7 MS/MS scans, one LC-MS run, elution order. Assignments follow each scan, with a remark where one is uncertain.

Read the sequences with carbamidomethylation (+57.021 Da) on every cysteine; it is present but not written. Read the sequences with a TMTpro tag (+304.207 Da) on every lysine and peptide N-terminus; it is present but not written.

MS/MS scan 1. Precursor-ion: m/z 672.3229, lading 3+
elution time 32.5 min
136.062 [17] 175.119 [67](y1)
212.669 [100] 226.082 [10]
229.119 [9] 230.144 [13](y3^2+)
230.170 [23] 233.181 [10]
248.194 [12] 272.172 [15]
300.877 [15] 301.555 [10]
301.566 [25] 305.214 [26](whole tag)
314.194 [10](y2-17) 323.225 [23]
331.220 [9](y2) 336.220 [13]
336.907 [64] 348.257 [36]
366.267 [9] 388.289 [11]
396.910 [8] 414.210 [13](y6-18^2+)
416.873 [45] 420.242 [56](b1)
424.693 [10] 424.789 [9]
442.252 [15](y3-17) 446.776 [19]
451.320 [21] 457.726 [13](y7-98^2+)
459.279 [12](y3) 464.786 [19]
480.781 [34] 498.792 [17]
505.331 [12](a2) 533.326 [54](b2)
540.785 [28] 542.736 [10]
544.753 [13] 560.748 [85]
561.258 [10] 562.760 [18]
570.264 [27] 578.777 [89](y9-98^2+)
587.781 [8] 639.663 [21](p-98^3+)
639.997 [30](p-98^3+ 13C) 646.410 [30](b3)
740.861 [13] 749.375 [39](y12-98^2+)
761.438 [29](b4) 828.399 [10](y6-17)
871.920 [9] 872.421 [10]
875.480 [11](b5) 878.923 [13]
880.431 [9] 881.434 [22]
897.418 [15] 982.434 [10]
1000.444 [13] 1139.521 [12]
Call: DLLDNQS[+79.9663]QEEQRR (99%)
Molecular formula: C72[13C]7H133N24[15N]2O33P
Calculated mass: 2013.9442 Da
Mass error: +1.3 ppm

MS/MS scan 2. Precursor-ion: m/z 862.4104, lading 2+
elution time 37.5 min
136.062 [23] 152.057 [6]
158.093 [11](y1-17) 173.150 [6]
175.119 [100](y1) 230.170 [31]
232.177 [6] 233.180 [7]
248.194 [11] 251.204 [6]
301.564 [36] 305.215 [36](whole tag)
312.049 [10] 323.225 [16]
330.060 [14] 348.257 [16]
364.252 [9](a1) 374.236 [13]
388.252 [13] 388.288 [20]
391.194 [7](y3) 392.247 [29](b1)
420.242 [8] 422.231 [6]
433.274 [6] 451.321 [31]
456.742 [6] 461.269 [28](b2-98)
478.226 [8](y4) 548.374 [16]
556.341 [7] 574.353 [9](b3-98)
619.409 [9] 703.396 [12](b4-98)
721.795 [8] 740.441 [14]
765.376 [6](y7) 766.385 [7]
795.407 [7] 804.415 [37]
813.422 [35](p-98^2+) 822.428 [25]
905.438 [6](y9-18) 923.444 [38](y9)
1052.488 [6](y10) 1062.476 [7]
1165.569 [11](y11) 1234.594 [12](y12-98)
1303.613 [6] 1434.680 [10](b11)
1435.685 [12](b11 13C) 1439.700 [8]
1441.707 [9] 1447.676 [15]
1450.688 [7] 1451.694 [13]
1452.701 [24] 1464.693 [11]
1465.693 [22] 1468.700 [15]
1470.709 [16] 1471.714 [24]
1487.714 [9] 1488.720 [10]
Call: SS[+79.9663]LETGSSLSTDR (95%)
Molecular formula: C60[13C]7H116N17[15N]2O31P
Calculated mass: 1722.7998 Da
Mass error: +3.7 ppm

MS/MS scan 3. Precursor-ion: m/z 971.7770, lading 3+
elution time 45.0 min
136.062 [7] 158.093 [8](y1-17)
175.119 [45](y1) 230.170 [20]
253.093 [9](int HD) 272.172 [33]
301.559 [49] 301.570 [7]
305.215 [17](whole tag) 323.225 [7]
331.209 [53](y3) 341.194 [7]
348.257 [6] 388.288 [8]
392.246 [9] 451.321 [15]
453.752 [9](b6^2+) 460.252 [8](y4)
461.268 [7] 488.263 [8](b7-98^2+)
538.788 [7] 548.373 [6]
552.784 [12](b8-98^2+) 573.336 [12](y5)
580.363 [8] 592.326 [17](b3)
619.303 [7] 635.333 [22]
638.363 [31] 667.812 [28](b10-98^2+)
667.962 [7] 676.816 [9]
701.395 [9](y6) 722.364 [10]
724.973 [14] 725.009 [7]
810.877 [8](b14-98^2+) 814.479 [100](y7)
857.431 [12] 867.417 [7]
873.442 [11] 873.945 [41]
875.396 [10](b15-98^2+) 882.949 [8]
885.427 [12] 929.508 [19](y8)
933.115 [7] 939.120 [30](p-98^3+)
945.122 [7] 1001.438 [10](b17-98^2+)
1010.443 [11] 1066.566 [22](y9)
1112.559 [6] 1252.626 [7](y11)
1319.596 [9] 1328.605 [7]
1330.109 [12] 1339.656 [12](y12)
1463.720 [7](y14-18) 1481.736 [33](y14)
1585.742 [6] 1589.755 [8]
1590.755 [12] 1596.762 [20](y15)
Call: TGESARS[+79.9663]EDDAASGEHDIQIEGVR (85%) or TGES[+79.9663]ARSEDDAASGEHDIQIEGVR (10%)
Too few site-determining ions to place the modification firmly.
Molecular formula: C108[13C]7H187N34[15N]2O50P
Calculated mass: 2912.3110 Da
Mass error: -0.6 ppm

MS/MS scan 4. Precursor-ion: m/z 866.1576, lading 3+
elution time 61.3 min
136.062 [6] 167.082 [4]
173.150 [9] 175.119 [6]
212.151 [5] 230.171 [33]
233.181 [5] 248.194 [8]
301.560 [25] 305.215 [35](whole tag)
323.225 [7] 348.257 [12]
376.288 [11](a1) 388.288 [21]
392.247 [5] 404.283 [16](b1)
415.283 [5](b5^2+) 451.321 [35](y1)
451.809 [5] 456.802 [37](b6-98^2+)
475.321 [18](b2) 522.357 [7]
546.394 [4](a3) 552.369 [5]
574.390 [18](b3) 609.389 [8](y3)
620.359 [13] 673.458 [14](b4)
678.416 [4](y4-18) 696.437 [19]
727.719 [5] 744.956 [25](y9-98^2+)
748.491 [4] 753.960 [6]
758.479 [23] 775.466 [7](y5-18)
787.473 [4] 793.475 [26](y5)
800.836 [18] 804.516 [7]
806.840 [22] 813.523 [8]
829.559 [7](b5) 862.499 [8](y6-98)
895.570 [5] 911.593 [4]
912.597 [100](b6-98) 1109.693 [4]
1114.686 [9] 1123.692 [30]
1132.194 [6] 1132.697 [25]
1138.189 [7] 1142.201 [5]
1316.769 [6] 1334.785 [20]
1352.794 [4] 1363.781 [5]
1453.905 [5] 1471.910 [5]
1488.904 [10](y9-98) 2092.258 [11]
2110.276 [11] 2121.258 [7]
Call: VAVVRT[+79.9663]PPKS[+79.9663]PSASK (90%) or VAVVRT[+79.9663]PPKSPS[+79.9663]ASK (5%)
Too few site-determining ions to place the modification firmly.
Molecular formula: C91[13C]21H195N23[15N]6O35P2
Calculated mass: 2595.4372 Da
Mass error: +5.3 ppm

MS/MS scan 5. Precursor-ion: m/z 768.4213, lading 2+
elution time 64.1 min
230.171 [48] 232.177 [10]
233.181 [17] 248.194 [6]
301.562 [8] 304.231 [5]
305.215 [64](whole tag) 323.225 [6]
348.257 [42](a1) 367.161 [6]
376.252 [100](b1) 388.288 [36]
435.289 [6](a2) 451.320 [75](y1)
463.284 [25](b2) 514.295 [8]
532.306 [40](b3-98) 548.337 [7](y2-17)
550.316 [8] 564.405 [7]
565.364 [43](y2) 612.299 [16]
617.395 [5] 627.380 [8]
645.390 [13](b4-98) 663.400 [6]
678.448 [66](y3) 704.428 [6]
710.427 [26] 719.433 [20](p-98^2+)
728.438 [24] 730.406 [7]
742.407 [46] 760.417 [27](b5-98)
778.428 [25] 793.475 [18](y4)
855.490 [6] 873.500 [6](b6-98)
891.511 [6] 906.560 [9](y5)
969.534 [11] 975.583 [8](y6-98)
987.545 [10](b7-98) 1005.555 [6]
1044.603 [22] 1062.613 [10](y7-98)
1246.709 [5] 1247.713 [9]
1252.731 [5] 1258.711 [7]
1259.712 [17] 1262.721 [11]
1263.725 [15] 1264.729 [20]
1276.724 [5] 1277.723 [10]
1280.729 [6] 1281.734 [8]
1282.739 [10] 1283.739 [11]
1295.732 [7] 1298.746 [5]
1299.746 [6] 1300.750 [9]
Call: ASS[+79.9663]LDLNK (99%)
Molecular formula: C51[13C]14H113N12[15N]4O23P
Calculated mass: 1534.8253 Da
Mass error: +1.8 ppm

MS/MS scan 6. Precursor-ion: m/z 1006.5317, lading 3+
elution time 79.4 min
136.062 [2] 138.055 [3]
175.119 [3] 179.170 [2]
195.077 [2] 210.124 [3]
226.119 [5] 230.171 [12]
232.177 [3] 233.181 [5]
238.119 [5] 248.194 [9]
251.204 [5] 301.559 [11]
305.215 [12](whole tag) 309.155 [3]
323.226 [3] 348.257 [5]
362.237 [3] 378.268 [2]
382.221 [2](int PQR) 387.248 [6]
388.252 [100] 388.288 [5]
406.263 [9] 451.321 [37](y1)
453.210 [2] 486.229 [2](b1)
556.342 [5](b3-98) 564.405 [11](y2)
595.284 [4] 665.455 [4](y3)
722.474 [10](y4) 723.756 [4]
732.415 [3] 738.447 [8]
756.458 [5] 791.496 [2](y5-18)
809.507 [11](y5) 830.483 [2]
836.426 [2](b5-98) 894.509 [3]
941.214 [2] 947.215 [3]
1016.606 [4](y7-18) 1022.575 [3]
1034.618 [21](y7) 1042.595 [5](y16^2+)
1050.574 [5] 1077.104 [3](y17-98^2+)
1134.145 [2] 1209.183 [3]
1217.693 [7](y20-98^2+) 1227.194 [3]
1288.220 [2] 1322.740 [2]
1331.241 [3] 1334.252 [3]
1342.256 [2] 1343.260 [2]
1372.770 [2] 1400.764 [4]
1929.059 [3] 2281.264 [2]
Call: T[+79.9663]PALS[+79.9663]PQRPLTTQQPQSGTLK (60%) or T[+79.9663]PALSPQRPLTT[+79.9663]QQPQSGTLK (20%) or T[+79.9663]PALSPQRPLT[+79.9663]TQQPQSGTLK (20%)
Too few site-determining ions to place the modification firmly.

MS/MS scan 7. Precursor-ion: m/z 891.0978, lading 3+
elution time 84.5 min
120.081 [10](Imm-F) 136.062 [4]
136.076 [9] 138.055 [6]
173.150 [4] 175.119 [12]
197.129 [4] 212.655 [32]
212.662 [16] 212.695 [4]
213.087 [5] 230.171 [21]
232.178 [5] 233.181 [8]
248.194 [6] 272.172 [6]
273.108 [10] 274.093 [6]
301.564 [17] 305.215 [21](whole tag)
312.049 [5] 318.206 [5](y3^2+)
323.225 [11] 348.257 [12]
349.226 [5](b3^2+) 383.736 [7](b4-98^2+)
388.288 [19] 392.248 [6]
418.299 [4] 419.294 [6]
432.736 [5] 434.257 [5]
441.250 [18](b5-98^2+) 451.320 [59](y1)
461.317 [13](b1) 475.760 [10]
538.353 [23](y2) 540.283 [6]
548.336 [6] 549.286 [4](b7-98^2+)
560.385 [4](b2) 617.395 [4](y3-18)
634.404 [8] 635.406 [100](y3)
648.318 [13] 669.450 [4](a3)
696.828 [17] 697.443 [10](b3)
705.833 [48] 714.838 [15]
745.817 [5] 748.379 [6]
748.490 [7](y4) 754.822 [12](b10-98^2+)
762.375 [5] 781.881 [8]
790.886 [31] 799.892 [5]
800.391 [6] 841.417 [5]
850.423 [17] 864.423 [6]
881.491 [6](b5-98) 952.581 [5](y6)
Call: RVHS[+79.9663]DSET[+79.9663]DDIGFIPSK (85%) or RVHS[+79.9663]DS[+79.9663]ETDDIGFIPSK (10%)
Too few site-determining ions to place the modification firmly.
Molecular formula: C97[13C]14H179N25[15N]4O42P2
Calculated mass: 2670.2589 Da
Mass error: +4.7 ppm

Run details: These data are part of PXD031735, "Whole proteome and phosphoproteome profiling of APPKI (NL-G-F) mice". Sample origin: Mus musculus. Experimental condition: material: brain. Digestion of the proteins employed trypsin. Instrument: Q Exactive HF, HCD.